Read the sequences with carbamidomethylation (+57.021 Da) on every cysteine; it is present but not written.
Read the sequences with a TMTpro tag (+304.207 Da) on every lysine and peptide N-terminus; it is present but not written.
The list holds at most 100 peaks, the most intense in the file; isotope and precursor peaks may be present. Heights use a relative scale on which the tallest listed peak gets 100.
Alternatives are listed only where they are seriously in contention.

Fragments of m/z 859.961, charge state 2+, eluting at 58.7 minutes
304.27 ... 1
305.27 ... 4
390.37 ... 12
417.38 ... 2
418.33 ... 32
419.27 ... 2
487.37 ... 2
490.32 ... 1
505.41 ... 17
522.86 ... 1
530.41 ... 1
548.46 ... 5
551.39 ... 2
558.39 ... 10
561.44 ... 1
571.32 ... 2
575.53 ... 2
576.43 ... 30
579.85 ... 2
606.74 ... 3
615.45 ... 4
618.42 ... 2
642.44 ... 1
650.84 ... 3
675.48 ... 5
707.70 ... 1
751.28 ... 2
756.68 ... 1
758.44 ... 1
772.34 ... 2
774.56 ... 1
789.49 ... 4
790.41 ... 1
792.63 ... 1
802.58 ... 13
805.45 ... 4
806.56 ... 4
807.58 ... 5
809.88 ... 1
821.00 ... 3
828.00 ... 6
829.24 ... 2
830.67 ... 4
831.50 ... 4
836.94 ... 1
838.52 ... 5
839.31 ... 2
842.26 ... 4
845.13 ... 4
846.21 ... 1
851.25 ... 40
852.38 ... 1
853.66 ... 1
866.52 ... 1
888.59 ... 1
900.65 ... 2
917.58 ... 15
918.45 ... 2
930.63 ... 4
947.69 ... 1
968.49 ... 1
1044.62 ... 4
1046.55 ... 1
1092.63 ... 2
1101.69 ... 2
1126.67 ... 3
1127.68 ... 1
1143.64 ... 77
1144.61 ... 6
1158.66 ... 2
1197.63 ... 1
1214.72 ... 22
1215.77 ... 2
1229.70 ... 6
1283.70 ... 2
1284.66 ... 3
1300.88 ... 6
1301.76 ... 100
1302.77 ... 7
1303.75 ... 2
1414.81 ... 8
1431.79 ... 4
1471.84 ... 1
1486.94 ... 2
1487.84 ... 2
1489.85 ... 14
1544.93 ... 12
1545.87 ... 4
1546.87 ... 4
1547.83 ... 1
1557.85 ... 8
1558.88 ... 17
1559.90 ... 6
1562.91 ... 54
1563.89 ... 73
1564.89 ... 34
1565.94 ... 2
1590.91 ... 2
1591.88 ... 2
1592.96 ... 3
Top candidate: ISAPEQNGGAAMLR
Certainty: 99%
Lower-ranked matches: -
Modifications: only the fixed ones
Formula: C66[13C]7H124N20[15N]2O23S
Calculated mass: 1717.9106 Da
Share of listed intensity explained: 58%
Bond coverage: 12 of 13
Precursor neutral mass: 1717.907 Da
Order not fixed by the main ion series: P4-E5
Fragment ions: 390.37 a(1), 418.33 b(1), 487.37 b(2)-H2O, 505.41 b(2), 548.46 a(3), 558.39 b(3)-H2O, 561.44 y(5), 576.43 b(3), 675.48 y(7), 789.49 y(8), 790.41 y(8) 13C, 802.58 b(5), 851.25 precursor-H2O++, 917.58 y(9), 918.45 y(9) 13C, 930.63 b(6), 1044.62 b(7), 1101.69 b(8), 1126.67 y(11)-NH3, 1127.68 y(11)-NH3 13C, 1143.64 y(11), 1144.61 y(11) 13C, 1158.66 b(9), 1214.72 y(12), 1215.77 y(12) 13C, 1229.70 b(10), 1284.66 y(13)-NH3, 1300.88 b(11), 1301.76 y(13), 1302.77 y(13) 13C, 1414.81 b(12)-NH3, 1431.79 b(12), 1544.93 b(13), 1545.87 b(13) 13C

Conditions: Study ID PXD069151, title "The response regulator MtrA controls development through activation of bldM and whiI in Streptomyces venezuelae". Organism(s): Streptomyces venezuelae. Enzyme used for proteolysis: trypsin. Data were collected with CID fragmentation on Orbitrap Eclipse. The fragment scans are low resolution (about ±0.5 m/z).